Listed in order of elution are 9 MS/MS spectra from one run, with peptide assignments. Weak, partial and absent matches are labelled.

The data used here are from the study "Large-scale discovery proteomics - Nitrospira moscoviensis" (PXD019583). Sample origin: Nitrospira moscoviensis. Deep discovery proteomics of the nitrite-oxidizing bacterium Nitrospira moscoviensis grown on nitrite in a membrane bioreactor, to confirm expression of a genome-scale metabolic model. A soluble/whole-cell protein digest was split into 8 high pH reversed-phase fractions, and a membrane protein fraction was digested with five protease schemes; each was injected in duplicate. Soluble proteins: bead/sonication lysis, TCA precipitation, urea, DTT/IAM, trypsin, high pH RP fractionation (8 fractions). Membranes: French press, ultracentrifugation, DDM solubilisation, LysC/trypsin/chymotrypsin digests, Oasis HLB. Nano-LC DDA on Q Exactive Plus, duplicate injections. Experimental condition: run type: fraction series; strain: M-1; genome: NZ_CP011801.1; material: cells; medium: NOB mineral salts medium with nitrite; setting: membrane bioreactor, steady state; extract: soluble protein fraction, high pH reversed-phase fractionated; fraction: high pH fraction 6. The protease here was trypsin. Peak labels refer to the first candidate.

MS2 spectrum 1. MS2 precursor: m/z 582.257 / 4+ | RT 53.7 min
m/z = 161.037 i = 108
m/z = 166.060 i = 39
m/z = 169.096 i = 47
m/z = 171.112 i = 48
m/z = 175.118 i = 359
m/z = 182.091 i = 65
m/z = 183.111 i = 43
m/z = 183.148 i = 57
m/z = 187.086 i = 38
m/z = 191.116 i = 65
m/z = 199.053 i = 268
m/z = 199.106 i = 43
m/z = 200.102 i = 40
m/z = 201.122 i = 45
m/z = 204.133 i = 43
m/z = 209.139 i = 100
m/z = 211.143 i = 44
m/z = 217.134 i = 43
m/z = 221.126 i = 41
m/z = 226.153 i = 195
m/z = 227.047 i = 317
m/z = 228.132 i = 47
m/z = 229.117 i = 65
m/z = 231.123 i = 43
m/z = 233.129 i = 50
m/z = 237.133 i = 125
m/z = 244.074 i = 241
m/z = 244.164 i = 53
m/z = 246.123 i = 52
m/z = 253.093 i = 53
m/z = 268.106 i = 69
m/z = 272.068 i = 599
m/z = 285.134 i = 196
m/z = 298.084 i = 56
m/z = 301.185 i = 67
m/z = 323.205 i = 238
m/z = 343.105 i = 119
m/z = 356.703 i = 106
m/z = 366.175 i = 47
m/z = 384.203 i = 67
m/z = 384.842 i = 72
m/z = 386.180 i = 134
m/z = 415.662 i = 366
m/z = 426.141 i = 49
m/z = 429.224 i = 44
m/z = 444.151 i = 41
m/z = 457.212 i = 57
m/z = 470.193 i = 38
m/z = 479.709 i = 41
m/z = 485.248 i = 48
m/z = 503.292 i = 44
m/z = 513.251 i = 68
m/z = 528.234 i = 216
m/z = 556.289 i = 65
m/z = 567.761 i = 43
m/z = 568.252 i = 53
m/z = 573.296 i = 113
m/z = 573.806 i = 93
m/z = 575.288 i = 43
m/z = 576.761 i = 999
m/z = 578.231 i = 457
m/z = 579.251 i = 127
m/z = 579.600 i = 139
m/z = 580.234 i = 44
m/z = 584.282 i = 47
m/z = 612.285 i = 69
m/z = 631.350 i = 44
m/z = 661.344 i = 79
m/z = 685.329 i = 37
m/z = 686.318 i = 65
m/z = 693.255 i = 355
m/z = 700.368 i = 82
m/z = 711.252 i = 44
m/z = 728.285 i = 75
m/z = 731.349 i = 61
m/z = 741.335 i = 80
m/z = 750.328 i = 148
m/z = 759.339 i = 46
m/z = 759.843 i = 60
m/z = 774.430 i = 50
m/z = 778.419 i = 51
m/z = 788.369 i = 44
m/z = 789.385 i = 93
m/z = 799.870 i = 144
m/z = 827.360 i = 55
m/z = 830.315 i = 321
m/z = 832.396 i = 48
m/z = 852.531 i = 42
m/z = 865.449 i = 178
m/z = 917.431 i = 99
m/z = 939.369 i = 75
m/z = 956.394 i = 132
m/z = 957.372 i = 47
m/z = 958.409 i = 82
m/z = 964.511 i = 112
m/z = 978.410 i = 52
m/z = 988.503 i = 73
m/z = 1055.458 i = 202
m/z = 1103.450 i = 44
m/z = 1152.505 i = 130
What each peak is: 175.12 (y1), 578.23 (y5), 693.26 (y6), 830.32 (y7), 415.66 (y7(2+)), 958.41 (y8), 479.71 (y8(2+)), 1055.46 (y9), 528.23 (y9(2+)), 1152.51 (y10), 576.76 (y10(2+)), 384.84 (y10(3+)), 612.29 (y11(2+)), 750.33 (y13(2+)), 799.87 (y14(2+)), 272.07 (b2), 343.11 (b3), 444.15 (b4), 728.29 (b6), 956.39 (b8), 1103.45 (b9), 567.76 (y10-18(2+)), 568.25 (y10-17(2+)), 741.34 (y13-18(2+)), 426.14 (b4-18), 711.25 (b6-17), 939.37 (b8-17), 244.07 (a2), 169.10 (internal AP), 201.12 (internal VE-28), 209.14 (internal HV-28), 226.15 (internal PK), 229.12 (internal VE), 237.13 (internal HV), 253.09 (internal HD), 285.13 (internal FH), 323.21 (internal PPK), 366.18 (internal HVE), 384.20 (internal FHV), 386.18 (internal TFH), 485.25 (internal TFHV), 575.29 (internal PPKHD)
Hits:
  C[+57.0215]Q[-17.0265]ATFHVEFAPPKHDGAC[+57.0215]DR 0.75
  other 0.25

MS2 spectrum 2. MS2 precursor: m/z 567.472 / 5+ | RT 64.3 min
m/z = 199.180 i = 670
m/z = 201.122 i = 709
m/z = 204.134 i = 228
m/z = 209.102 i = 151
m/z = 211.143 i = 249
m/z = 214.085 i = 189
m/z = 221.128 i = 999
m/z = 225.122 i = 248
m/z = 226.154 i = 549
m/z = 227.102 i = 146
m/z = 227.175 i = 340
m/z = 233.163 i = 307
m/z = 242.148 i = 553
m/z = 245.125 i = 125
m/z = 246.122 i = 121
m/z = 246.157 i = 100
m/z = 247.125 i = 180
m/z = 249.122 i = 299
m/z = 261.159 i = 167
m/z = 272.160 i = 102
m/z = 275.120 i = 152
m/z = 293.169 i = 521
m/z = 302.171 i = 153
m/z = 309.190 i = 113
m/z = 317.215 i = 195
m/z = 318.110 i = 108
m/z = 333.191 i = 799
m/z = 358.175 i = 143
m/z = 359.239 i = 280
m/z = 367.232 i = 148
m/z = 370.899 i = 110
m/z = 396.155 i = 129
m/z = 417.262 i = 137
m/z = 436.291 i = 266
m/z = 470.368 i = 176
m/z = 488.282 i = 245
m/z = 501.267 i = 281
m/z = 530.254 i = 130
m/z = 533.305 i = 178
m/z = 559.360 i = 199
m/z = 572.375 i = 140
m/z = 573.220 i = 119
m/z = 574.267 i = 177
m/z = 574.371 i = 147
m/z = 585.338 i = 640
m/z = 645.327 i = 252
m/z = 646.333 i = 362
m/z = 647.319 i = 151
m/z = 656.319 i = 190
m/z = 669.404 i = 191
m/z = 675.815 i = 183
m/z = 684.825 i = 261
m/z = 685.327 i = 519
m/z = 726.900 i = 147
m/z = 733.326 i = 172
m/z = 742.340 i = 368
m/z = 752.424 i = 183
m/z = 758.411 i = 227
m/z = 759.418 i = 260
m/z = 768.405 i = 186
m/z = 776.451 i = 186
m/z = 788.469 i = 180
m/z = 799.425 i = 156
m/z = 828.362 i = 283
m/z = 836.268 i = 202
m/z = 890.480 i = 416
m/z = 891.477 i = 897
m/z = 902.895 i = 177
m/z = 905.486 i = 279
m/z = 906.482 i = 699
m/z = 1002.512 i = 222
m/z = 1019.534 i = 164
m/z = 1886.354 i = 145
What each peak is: 333.19 (y2), 533.31 (y4), 656.32 (y11(2+)), 684.83 (y12(2+)), 742.34 (y13(2+)), 828.36 (y15(2+)), 201.12 (b2), 302.17 (b3), 647.32 (y11-18(2+)), 675.82 (y12-18(2+)), 733.33 (y13-18(2+))
Hits:
  TVTFM[+15.9949]PKPIFGDN[+0.9840]GSGMHTHQSIWK 0.90
Backbone bonds with an ion: 8 of 24; Protein's organism: Nitrospira moscoviensis; Stretches of unproven order: T1-V2, F4-F10, G11-D12, S15-Q21, S22-I23, W24-K25

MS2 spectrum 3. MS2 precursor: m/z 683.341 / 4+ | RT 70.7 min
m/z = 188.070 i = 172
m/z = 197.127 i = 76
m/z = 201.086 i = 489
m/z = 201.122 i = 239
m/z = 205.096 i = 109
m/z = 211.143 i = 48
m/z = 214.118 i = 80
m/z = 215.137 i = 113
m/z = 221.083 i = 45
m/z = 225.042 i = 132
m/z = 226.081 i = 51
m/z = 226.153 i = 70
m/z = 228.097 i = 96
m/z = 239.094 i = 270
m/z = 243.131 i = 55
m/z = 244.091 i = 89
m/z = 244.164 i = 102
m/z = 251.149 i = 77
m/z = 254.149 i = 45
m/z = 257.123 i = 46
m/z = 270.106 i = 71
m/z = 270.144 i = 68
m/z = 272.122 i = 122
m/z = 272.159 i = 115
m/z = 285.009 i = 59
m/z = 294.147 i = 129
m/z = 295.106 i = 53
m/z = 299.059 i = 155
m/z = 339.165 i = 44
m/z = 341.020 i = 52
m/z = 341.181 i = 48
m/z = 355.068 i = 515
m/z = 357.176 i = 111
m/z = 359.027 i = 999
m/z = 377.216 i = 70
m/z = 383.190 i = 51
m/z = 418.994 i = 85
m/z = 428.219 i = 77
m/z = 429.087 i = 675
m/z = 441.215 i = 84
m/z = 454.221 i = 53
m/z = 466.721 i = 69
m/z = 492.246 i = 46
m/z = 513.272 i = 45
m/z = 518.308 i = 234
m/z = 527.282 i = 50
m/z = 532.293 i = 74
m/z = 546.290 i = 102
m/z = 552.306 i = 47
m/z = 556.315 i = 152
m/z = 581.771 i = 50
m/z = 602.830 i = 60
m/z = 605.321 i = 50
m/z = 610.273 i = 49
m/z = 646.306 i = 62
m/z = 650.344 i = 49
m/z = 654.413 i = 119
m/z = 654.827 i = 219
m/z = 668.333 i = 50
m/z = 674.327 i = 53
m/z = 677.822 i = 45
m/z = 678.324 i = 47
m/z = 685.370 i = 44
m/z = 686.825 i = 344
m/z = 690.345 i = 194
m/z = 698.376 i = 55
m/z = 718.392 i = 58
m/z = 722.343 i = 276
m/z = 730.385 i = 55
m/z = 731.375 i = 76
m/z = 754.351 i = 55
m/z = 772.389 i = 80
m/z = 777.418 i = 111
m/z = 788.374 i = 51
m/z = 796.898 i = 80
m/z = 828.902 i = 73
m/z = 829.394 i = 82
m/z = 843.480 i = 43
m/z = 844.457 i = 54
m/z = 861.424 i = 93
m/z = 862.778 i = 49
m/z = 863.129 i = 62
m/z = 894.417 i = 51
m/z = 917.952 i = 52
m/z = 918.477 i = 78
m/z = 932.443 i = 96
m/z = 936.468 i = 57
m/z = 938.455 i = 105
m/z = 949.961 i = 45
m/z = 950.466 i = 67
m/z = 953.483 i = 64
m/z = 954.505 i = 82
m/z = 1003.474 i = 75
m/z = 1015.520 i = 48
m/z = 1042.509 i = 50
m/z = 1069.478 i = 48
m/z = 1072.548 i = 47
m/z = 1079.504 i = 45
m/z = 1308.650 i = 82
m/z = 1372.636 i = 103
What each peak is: 294.15 (y2), 441.22 (y3), 1372.64 (y11), 686.83 (y11(2+)), 722.34 (y12(2+)), 828.90 (y14(2+)), 949.96 (y16(2+)), 201.09 (b2), 272.12 (b3), 646.31 (b7), 1072.55 (b11), 861.42 (b24(3+)), 377.22 (y3-64), 492.25 (y4-64), 1308.65 (y11-64), 654.83 (y11-64(2+)), 677.82 (y11-18(2+)), 690.35 (y12-64(2+)), 796.90 (y14-64(2+)), 678.32 (y11-18(2+) isotope), 950.47 (y16(2+) isotope)
Hits:
  AEASSISLALENVAPPRPMTHDFM[+15.9949]K isolated at M+2 0.85
  other 0.15
Backbone bonds with an ion: 10 of 24; Protein's organism: Nitrospira moscoviensis; Stretches of unproven order: A1-E2, S4-S7, L8-A9, L10-E11, N12-V13, P15-D22

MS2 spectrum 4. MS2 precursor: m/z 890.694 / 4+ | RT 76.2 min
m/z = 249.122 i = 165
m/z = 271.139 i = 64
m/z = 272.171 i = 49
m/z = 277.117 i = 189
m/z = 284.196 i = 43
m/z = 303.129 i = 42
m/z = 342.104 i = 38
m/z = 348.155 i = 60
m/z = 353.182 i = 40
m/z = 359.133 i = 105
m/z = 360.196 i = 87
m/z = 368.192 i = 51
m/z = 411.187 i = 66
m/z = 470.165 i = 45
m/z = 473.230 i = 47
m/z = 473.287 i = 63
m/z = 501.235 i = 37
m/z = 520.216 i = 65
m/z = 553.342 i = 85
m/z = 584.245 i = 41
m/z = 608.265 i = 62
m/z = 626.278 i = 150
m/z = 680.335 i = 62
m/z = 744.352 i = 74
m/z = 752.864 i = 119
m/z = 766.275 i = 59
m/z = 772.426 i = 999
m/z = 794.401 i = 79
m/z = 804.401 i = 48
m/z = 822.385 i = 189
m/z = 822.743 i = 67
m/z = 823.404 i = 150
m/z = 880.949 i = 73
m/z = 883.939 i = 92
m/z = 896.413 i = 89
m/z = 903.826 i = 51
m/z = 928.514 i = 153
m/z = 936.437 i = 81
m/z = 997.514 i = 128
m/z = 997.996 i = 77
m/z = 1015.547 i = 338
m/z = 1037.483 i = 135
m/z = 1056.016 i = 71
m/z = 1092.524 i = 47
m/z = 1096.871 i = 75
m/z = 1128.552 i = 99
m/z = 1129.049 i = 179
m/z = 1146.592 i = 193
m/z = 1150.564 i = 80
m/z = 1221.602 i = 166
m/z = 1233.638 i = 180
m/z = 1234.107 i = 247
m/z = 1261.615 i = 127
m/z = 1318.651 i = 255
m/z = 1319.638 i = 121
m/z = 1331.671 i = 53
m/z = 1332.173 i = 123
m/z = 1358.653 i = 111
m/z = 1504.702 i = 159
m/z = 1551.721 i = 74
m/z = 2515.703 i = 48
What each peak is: no assignments
Hits: no reliable match

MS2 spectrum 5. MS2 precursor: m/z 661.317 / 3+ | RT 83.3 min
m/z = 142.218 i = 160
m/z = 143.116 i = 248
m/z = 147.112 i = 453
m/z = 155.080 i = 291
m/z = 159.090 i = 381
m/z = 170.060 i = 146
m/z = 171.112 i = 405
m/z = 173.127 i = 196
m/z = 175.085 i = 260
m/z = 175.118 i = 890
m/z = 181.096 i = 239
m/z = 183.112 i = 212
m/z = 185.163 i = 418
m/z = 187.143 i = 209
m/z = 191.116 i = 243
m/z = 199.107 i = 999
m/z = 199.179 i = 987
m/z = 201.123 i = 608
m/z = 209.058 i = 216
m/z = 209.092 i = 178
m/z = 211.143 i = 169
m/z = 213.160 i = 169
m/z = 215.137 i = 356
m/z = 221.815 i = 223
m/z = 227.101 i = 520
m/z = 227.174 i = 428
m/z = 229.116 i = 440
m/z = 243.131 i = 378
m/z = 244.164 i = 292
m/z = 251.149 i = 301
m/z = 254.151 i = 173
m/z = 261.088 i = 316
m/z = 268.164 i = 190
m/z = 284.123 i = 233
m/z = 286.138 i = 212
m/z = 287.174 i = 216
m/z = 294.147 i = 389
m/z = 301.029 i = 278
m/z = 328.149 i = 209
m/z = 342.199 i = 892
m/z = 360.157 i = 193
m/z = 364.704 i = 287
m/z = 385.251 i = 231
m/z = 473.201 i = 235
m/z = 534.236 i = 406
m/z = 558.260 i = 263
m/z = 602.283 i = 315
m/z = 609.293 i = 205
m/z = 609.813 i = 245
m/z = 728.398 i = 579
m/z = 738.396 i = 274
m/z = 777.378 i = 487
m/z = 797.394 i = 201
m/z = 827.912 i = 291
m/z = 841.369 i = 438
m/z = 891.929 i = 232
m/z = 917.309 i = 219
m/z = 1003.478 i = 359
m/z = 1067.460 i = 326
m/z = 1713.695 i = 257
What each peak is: 147.11 (y1), 294.15 (y2), 609.29 (y5), 841.37 (y7), 1067.46 (y9), 534.24 (y9(2+)), 227.17 (b2), 342.20 (b3), 777.38 (y7-64), 199.18 (a2), 328.15 (internal EPT), 360.16 (internal DIM)
Hits:
  LLDIMEPTPETMDSLM[+15.9949]K isolated at M+2 0.90
Backbone bonds with an ion: 7 of 16; Protein's organism: Nitrospira moscoviensis; Stretches of unproven order: I4-T8, P9-E10, T11-M12, D13-L15

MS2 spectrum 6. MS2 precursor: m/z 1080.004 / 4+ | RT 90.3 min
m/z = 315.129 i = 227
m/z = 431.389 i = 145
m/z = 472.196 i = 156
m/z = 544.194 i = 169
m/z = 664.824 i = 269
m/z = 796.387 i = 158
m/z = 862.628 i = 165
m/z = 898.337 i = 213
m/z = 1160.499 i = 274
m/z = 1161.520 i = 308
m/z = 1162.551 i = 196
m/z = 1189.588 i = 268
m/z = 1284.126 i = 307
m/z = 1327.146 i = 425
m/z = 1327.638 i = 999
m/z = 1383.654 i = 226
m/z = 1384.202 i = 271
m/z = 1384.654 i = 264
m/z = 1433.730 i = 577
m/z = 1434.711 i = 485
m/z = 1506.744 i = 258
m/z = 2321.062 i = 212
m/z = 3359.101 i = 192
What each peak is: 1433.73 (y13), 1284.13 (y23(2+)), 1327.64 (y24(2+)), 1384.20 (y25(2+)), 1434.71 (y26(2+)), 1506.74 (y28(2+)), 315.13 (internal QAD)
Hits:
  MQADDAVAQDLM[+15.9949]GSTLSGMMTQ[+0.9840]VVEEKPKPSGTTQAYLDR 0.20
  M[+15.9949]QADDAVAQDLMGSTLSGMMTQ[+0.9840]VVEEKPKPSGTTQAYLDR 0.20
  M[+15.9949]QADDAVAQDLMGSTLSGMMTQVVEEKPKPSGTTQ[+0.9840]AYLDR 0.05
  M[+15.9949]QADDAVAQDLMGSTLSGMMTQVVEEKPKPSGTTQAYLDR isolated at M+1 0.05
  other 0.50

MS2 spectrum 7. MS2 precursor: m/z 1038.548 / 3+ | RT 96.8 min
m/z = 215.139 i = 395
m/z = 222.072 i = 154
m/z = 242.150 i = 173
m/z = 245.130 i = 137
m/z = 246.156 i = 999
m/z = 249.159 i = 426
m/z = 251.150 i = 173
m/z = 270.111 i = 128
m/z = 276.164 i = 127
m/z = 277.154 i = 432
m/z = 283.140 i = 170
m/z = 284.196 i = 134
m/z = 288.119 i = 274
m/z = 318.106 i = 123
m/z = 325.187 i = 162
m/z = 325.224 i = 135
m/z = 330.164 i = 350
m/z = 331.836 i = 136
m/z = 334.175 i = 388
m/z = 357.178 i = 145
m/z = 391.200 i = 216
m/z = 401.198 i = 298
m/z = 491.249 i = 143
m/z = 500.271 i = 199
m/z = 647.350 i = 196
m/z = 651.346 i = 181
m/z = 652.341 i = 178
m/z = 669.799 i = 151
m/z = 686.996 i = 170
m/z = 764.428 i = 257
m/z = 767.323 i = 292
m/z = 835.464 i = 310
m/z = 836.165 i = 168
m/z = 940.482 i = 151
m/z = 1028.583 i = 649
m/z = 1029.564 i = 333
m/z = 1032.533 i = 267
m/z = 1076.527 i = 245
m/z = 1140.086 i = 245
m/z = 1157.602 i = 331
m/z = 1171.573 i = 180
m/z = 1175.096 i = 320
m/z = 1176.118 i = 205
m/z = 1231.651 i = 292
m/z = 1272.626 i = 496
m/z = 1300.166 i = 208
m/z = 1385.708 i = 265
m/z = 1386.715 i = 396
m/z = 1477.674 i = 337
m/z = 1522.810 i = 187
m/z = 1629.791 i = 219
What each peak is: 246.16 (y2), 1028.58 (y10), 1157.60 (y11), 1272.63 (y12), 1385.71 (y13), 1522.81 (y14), 1175.10 (y22(2+)), 1231.65 (y23(2+)), 1300.17 (y24(2+)), 215.14 (b2), 330.16 (b3), 401.20 (b4), 651.35 (b6), 764.43 (b7), 835.46 (b8), 1176.12 (b22-17(2+)), 1032.53 (prec-17(3+)), 242.15 (internal LQ), 251.15 (internal IH), 357.18 (internal LQD), 1386.72 (y13 isotope)
Hits:
  TLDAIHLASALQLQDHLDEPSVLISADAR isolated at M+1 0.90
Backbone bonds with an ion: 13 of 28; Protein's organism: Nitrospira moscoviensis; Stretches of unproven order: T1-L2, S9-D15, P20-D27, A28-R29

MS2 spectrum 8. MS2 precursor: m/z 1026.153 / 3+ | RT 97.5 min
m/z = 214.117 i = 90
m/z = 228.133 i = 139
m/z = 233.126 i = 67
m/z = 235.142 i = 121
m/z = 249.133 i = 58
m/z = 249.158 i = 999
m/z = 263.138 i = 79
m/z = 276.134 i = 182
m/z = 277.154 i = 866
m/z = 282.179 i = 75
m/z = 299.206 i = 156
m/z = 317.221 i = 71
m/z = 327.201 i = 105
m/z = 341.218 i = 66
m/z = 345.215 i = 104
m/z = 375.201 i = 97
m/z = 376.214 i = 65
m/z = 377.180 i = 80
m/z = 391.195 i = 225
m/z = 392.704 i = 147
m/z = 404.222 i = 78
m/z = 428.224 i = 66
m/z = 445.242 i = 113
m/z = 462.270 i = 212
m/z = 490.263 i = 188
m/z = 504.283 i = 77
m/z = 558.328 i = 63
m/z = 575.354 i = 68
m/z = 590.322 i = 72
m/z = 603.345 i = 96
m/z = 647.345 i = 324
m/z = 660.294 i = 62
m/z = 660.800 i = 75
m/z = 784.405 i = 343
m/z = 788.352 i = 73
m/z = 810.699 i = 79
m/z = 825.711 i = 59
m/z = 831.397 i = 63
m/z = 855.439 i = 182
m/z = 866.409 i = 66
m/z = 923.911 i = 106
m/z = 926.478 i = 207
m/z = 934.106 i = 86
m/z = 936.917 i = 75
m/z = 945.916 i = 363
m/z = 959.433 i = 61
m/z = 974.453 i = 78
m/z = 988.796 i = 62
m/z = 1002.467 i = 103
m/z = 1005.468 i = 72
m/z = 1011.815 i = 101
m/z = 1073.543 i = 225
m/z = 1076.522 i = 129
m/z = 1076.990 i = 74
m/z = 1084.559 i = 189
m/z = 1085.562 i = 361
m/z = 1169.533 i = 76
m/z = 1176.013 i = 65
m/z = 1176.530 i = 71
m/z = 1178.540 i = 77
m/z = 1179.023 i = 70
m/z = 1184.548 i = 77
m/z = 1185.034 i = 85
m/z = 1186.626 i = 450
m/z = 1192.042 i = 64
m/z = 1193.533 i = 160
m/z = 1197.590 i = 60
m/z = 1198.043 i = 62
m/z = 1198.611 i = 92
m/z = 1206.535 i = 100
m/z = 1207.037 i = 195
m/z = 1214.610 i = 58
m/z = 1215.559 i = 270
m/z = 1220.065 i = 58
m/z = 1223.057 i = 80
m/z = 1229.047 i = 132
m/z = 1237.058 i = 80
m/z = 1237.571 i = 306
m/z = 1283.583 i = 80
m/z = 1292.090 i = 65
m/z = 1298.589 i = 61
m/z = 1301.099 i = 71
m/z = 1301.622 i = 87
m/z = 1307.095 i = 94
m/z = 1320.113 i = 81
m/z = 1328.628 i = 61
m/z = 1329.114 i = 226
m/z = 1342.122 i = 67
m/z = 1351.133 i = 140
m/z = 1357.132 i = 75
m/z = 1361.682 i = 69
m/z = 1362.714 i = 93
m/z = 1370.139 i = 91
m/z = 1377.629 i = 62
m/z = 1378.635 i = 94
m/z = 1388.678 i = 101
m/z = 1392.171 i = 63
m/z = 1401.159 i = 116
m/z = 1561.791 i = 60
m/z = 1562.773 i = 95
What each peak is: 404.22 (y4), 590.32 (y6), 647.35 (y7), 784.41 (y8), 392.70 (y8(2+)), 855.44 (y9), 428.22 (y9(2+)), 926.48 (y10), 1073.54 (y11), 1186.63 (y12), 1388.68 (y14), 1237.57 (y23(2+)), 1351.13 (y26(2+)), 934.11 (y27(3+)), 277.15 (b2), 490.26 (b5), 603.35 (b6), 1215.56 (b22(2+)), 1229.05 (y23-17(2+)), 1342.12 (y26-18(2+)), 1207.04 (b22-17(2+)), 1328.63 (b25-17(2+)), 249.16 (a2), 462.27 (a5), 575.35 (a6), 214.12 (internal VGG), 228.13 (internal GGL), 235.14 (internal YV-28), 263.14 (internal YV), 327.20 (internal VGGL), 377.18 (internal YVGG)
Hits:
  IYVGGLPYSTTEQQLSDLFAAHGSVASAR and a calcium ion in place of two protons (+37.947 Da), position not fixed by the fragments 0.40
  other 0.60

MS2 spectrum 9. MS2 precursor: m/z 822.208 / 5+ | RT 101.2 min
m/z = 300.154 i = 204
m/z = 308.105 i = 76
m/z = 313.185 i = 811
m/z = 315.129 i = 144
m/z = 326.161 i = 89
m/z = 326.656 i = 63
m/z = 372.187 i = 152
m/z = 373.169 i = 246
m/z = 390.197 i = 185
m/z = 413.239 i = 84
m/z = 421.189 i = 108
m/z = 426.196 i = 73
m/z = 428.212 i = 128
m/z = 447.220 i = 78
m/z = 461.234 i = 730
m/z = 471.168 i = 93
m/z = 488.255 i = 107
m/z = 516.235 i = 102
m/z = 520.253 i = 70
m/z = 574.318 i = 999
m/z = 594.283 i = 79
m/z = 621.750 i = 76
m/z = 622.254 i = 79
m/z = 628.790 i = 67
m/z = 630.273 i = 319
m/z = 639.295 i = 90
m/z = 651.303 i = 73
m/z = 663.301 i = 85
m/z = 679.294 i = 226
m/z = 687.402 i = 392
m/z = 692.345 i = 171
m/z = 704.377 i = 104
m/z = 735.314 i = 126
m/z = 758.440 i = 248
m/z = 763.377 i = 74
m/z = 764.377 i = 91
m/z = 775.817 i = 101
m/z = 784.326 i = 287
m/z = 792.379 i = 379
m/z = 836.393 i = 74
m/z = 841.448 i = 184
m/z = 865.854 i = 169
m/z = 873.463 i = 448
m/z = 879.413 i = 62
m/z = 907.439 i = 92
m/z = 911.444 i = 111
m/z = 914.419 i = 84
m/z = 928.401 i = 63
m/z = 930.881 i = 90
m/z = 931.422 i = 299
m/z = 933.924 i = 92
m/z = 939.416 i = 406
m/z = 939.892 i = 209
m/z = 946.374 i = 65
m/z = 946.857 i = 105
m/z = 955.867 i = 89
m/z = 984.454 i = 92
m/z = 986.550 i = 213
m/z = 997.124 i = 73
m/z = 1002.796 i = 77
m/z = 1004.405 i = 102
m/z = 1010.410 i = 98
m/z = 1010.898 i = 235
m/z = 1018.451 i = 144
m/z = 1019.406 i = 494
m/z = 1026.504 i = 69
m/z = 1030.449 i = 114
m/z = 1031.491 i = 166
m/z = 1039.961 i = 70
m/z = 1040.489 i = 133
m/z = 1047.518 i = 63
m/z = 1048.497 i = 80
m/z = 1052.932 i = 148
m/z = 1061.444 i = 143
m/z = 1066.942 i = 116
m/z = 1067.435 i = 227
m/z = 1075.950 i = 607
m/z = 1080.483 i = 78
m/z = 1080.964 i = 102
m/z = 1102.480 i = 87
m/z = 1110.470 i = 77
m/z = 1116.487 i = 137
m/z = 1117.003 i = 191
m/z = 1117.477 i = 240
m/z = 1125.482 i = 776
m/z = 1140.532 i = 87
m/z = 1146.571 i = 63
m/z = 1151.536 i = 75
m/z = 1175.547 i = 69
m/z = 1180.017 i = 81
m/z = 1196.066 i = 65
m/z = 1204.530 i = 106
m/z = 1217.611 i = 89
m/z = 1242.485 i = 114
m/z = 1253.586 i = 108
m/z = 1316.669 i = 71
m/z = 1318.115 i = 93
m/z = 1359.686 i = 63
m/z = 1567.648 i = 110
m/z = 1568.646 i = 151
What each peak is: 390.20 (y3), 461.23 (y4), 574.32 (y5), 687.40 (y6), 758.44 (y7), 873.46 (y8), 986.55 (y9), 764.38 (y35(5+)), 516.24 (b4), 679.29 (b5), 792.38 (b6), 1040.49 (b8), 628.79 (b10(2+)), 933.92 (b16(2+)), 1039.96 (b18(2+)), 1196.07 (b21(2+)), 1253.59 (b22(2+)), 1002.80 (b27(3+)), 372.19 (y3-18), 373.17 (y3-17), 663.30 (b11-18(2+)), 1151.54 (b20-18(2+)), 651.30 (a5), 300.15 (internal IAD), 313.19 (internal IAQ), 315.13 (internal ADQ), 413.24 (internal ILDA), 428.21 (internal IADQ)
Hits:
  MRNNYLFTSESVTEGHPDKIADQISDGILDAIIAQDK isolated at M+2 0.85
  other 0.15
Backbone bonds with an ion: 18 of 36; Protein's organism: Nitrospira moscoviensis; Stretches of unproven order: M1-R2, F7-T8, S9-E10, S11-H16, P17-D18, K19-A21, Q23-G27, Q35-K37